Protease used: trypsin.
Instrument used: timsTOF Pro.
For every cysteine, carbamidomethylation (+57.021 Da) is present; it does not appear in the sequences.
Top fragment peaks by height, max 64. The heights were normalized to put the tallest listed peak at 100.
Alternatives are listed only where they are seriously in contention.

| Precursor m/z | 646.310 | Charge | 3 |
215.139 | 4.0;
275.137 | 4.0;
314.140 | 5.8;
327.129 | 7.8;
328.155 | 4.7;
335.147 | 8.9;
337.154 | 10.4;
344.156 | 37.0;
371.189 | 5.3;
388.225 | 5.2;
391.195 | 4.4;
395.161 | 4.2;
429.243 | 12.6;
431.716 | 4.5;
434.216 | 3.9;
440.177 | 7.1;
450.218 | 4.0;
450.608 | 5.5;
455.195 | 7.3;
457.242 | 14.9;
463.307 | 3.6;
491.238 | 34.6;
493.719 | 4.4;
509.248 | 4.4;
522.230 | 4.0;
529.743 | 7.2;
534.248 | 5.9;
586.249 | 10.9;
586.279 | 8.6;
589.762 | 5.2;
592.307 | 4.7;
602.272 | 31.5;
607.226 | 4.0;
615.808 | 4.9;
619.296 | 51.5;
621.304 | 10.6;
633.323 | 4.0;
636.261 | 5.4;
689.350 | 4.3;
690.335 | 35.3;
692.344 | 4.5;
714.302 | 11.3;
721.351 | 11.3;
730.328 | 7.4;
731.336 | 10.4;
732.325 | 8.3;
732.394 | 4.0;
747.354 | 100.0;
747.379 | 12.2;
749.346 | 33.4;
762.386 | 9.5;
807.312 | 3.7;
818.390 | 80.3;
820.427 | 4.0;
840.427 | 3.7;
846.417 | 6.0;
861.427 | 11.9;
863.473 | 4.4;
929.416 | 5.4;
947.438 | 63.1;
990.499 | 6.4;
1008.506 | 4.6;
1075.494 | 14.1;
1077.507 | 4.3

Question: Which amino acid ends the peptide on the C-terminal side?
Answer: Arginine [R].

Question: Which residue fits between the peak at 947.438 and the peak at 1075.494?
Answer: A difference of 128.056 is observed; it matches glutamine (Q), residue mass 128.059.

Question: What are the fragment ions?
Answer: y2 335.147; y3 434.216; y4 491.238; y5 619.296; y6 690.335; y7 747.354; y8 818.390; y9 947.438; y10 1075.494; b3 344.156; b4 457.242; b6 749.346; b8 990.499; y5-NH3 602.272; y6-NH3++ 337.154; y7-NH3 730.328; y9-H2O 929.416; y10-NH3++ 529.743; y11-NH3++ 586.279; b3-NH3 327.129; b6-H2O 731.336; b6-NH3 732.325; a4 429.243; a6 721.351; internal ELQ 371.189; internal NIY 391.195

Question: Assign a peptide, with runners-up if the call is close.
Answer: TQNIYELQEAGAQGVCR (confidence 0.99)

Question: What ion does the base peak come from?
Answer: The signal at m/z 747.354 corresponds to y7, namely the last 7 residues (GAQGVCR), charge 1+.

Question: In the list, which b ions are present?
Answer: b3, b4, b6 and b8.

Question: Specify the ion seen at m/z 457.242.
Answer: At m/z 457.242 the ion is b4, which denotes the first 4 residues (TQNI), charge 1+.